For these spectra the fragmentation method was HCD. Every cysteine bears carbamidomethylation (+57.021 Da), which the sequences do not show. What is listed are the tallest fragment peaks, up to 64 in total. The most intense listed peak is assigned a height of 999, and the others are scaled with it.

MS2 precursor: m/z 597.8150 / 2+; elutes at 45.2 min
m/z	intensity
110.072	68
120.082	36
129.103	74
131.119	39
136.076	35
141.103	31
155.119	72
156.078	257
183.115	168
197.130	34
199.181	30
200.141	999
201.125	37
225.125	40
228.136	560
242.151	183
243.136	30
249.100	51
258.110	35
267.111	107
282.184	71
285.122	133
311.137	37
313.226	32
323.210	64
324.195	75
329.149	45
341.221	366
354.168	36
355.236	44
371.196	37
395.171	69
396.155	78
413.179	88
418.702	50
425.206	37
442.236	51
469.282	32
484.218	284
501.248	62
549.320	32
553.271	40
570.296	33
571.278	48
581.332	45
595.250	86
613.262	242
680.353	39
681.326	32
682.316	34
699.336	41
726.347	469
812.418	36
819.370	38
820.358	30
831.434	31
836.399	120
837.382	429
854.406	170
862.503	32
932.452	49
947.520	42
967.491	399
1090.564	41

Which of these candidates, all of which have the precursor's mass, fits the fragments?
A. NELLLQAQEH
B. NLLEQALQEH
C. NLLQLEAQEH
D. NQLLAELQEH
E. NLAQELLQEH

It is C, NLLQLEAQEH.

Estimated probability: 0.99
Assigned peaks:
y1	156.078
y2	285.122
y3	413.179
y4	484.218
y5	613.262
y6	726.347
y7	854.406
y8	967.491
b2	228.136
b3	341.221
b4	469.282
y2-H2O	267.111
y3-H2O	395.171
y3-NH3	396.155
y5-H2O	595.250
y7-H2O	836.399
y7-NH3	837.382
y7-H2O²⁺	418.702
b3-H2O	323.210
b3-NH3	324.195
a2	200.141
a3	313.226
int LE-H2O	225.125
int LQ	242.151
int LE	243.136
int QE	258.110
int EAQ-H2O	311.137
int EAQ	329.149
int LLQ	355.236
int QLE	371.196
int QLEA	442.236
Imm-H	110.072